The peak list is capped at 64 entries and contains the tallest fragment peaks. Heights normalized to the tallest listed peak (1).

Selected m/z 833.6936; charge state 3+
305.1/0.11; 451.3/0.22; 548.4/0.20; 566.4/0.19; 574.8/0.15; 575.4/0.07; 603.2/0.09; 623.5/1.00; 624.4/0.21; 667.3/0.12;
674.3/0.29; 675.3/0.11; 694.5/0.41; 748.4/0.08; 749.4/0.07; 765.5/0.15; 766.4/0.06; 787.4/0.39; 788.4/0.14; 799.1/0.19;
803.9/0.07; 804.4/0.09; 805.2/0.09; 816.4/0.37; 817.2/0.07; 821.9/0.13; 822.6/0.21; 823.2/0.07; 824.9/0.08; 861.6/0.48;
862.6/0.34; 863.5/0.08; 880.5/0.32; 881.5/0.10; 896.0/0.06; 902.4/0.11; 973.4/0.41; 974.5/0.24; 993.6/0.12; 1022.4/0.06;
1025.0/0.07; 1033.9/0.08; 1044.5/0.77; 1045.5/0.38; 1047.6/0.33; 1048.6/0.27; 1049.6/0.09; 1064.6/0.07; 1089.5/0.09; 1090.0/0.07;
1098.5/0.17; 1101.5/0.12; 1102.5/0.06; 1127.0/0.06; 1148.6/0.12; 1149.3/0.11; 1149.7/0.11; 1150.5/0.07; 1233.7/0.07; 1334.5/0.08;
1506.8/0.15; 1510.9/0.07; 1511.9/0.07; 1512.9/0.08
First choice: (tmtpro)-DN(deam)LTLWTSDQQDDDGGEGNN
Match confidence: tentative
Alternatives: (tmtpro)-DNLTLWTSDQQ(deam)DDDGGEGNN (speculative); (tmtpro)-DNLTLWTSDQ(deam)QDDDGGEGNN (speculative); (tmtpro)-DNLTLWTSDQQDDDGGEGNN(deam) (speculative)
Neutral mass: 2498.059 Da
Matched peaks (best match):
- b12 2+, 861.6
- b17 2+, 1098.5
- y11, 1148.6
- b11 2+, 804.4
- b17-H2O 2+, 1089.5
- b16 2+, 1033.9
- b16-H2O 2+, 1025.0
- b18 2+, 1127.0

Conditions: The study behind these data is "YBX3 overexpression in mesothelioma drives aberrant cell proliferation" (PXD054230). Species sampled: Homo sapiens. Sample conditions: material: cultured cells; mixed conditions: mesothelioma patient-derived cell lines 7T, 8T, 13T and healthy primary control cells. The digesting enzyme was trypsin. Recorded with CID fragmentation (instrument: Orbitrap Fusion Lumos). Fragments were measured at unit resolution, so match them within 0.5 m/z.